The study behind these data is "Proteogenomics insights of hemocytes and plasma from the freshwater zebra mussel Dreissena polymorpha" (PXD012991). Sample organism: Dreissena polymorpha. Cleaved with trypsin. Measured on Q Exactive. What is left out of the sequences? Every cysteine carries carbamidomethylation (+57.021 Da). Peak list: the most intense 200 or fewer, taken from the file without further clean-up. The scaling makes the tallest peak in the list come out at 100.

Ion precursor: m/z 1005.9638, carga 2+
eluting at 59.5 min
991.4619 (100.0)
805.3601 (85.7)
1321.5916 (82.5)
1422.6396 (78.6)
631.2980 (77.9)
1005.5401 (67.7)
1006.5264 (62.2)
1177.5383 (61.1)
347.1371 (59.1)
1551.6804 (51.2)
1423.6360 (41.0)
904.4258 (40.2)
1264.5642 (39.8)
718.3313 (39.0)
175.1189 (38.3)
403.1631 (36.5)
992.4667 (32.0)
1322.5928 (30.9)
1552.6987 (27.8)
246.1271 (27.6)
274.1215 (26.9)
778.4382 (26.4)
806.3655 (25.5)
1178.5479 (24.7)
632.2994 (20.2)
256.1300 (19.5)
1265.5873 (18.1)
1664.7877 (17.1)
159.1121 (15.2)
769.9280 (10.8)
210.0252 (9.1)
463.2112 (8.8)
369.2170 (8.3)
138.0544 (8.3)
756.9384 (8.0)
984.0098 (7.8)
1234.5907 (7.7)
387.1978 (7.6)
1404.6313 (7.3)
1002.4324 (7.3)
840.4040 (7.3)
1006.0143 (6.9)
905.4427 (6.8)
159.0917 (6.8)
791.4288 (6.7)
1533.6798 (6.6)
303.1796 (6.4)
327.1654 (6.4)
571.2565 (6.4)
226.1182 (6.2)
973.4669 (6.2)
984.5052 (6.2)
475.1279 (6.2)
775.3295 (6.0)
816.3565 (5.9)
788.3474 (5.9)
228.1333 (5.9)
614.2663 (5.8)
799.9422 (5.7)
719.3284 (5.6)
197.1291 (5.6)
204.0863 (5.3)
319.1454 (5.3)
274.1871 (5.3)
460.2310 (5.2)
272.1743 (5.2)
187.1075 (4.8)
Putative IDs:
* SVCLETGSWSVSSPACQR: 0.90
Mods: only the fixed ones
Molecular formula: C82H131N25O30S2
Calculated monoisotopic mass: 2009.8935 Da
Mass error: +9.7 ppm
Share of listed intensity explained: 75%
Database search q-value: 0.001
Neutral mass: 2009.913 Da
Residues the ladder does not order: S1-V2, P14-A15
Explained peaks: 991.4619: y9 | 805.3601: y7 | 1321.5916: y12 | 1422.6396: y13 | 631.2980: y5 | 1177.5383: y10 | 347.1371: b3 | 1551.6804: y14 | 1423.6360: y13+i | 904.4258: y8 | 1264.5642: y11 | 718.3313: y6 | 175.1189: y1 | 403.1631: internal CLE | 992.4667: y9+i | 1322.5928: y12+i | 246.1271: internal CL-28 | 274.1215: internal CL | 806.3655: y7+i | 1178.5479: y10+i | 632.2994: y5+i | 256.1300: internal SPA | 1664.7877: y15 | 159.1121: a2 | 463.2112: y3 | 1404.6313: y13-18 | 1002.4324: b9-18 | 159.0917: imm(W) | 1533.6798: y14-18 | 303.1796: y2 | 571.2565: b5-18 | 816.3565: b8-18 | 614.2663: y5-17 | 719.3284: y6+i | 319.1454: a3 | 187.1075: b2